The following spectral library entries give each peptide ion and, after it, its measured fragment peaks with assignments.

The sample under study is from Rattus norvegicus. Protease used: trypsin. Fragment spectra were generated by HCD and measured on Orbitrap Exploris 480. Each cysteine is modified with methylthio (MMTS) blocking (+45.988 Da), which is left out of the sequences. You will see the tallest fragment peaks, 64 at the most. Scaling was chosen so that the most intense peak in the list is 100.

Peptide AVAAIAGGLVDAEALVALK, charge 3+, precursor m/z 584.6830
120.081 59
129.103 18 y1-H2O
136.076 33
143.118 79 a2
147.113 23 y1
157.097 31
159.113 31
169.134 28
171.113 56 b2
173.129 17
175.119 19
183.149 30
185.092 29
187.107 29
197.129 23
221.129 20
242.150 35 b3
249.124 15
256.166 16 internal AAI
260.197 14 y2
268.166 15
299.172 14 internal IAGG
312.155 14
313.189 38 b4
322.681 13
327.203 15 internal AAIA
331.234 35 y3
371.203 22
426.271 12 b5
430.304 20 y4
543.388 14 y5
547.300 46
550.974 35
551.306 56
599.308 24
611.351 34 b8
613.322 15
613.809 23
614.424 42 y6
644.349 54
654.695 17
655.024 32
655.372 25 y14-NH3^2+
662.850 12
663.353 21
664.358 23
671.355 15
684.036 21
703.374 16
719.326 14
724.440 19 b9
741.402 19
743.462 40 y7
796.926 16
798.425 44
814.503 33 y8
825.952 37
826.460 54
883.464 12
883.980 25
929.531 100 y9
1008.564 20
1028.601 33 y10
1326.771 13 y14
Reliability: 99%